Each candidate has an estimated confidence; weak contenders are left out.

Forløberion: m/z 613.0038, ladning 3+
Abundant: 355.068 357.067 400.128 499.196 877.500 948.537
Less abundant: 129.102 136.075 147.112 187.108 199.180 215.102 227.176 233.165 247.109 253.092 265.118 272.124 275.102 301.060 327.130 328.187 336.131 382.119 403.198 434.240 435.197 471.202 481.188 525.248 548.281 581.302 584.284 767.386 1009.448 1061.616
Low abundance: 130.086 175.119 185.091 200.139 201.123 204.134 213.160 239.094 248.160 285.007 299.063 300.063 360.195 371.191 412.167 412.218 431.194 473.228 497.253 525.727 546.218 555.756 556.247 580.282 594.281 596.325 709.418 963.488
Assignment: EYGVDVLLAPALNIH(+57.02)R (very low, 35%); something else (medium, 65%)
Peak identities: 136.08 (Y immonium) | 175.12 (y1) | 265.12 (a2) | 272.12 (GVD internal) | 275.10 (b2-H2O) | 328.19 (DVL internal) | 371.19 (GVDV internal) | 431.19 (b4-H2O) | 546.22 (b5-H2O) | 596.33 (y4) | 877.50 (y7) | 948.54 (y8) | 1061.62 (y9)

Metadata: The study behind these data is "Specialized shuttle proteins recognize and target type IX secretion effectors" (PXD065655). The biological source of the sample is Flavobacterium johnsoniae. Conditions of this sample: strain: CJ1827 (streptomycin-resistant derivative of ATCC 17061); material: cell lysate; medium: Casitone Yeast Extract (CYE); extract: anti-GFP co-immunoprecipitation after DSSO cross-linking. Cleaved with trypsin. The data come from Q Exactive Plus. The peak lists were processed by MaxQuant, which moves fragments of known charge to their 1+ m/z.